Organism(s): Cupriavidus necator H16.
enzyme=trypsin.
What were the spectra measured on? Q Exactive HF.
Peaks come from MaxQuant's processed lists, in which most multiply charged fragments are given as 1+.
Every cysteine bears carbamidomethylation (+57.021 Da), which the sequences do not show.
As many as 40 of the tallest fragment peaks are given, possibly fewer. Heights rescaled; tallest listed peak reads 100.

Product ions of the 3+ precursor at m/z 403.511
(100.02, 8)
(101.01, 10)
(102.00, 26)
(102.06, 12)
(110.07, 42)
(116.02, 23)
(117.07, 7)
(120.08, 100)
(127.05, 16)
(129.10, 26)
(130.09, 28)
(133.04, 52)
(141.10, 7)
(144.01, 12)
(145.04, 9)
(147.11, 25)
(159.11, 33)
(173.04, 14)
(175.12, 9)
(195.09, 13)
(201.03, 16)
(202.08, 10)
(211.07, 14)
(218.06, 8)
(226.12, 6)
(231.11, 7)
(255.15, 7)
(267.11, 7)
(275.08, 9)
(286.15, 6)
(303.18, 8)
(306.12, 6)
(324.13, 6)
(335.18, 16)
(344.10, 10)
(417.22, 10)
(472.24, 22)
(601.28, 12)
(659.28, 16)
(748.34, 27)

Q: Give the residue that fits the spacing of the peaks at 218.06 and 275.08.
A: The difference is 57.02, which corresponds to glycine (G), residue mass 57.02.

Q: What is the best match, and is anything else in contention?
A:
1) CGGSVFEHGMK: near certain, 99%

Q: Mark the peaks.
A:
147.11  y1
335.18  y3
472.24  y4
601.28  y5
748.34  y6
218.06  b2
275.08  b3
129.10  y1-H2O
130.09  y1-NH3
344.10  b4-H2O
133.04  a1
195.09  internal-HG
202.08  internal-GGS
267.11  internal-EH
306.12  internal-EHG-H2O
324.13  internal-EHG
102.06  imm. E
110.07  imm. H
120.08  imm. F

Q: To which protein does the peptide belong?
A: DNA topoisomerase (topB, Q0K5G1), residues 736 to 746.

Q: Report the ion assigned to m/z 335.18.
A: m/z 335.18 is labelled y3, which refers to the last 3 residues (GMK), charge 1+.